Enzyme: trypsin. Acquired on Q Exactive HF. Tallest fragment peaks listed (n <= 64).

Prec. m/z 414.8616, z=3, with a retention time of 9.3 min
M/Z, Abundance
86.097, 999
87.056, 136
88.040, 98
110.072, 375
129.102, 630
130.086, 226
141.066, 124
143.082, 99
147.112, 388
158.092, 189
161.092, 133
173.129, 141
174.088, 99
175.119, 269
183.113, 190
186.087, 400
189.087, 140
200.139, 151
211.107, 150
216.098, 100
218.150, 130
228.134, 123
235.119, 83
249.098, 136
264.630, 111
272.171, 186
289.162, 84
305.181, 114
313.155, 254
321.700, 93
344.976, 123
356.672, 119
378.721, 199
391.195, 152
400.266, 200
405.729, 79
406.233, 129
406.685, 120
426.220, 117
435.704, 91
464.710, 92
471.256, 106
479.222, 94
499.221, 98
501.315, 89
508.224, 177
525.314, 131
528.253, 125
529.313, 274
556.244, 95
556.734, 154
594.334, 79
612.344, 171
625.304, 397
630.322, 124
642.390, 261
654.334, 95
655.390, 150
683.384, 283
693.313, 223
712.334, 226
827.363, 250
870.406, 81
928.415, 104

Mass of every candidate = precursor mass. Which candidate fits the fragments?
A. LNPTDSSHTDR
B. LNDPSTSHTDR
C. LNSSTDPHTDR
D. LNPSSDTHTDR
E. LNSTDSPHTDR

E (LNSTDSPHTDR). Matched b and y ions: 6 for A, 6 for B, 10 for C, 6 for D and 13 for E.

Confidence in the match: secure
Ion assignments: 175.119 (y1), 391.195 (y3), 528.253 (y4), 264.630 (y4 2+), 625.304 (y5), 313.155 (y5 2+), 712.334 (y6), 356.672 (y6 2+), 827.363 (y7), 928.415 (y8), 464.710 (y8 2+), 508.224 (y9 2+), 228.134 (b2), 158.092 (y1-NH3), 499.221 (y9-H2O 2+), 556.244 (y10-H2O 2+), 556.734 (y10-NH3 2+), 211.107 (b2-NH3), 200.139 (a2), 86.097 (imm(L/I)), 87.056 (imm(N)), 88.040 (imm(D)), 110.072 (imm(H))
Another precursor seems to contribute: SRAPISAK, charge 2, m/z 415.25; its peaks: 147.112 (y1), 218.150 (y2), 305.181 (y3), 525.314 (b5), 612.344 (b6), 683.384 (b7)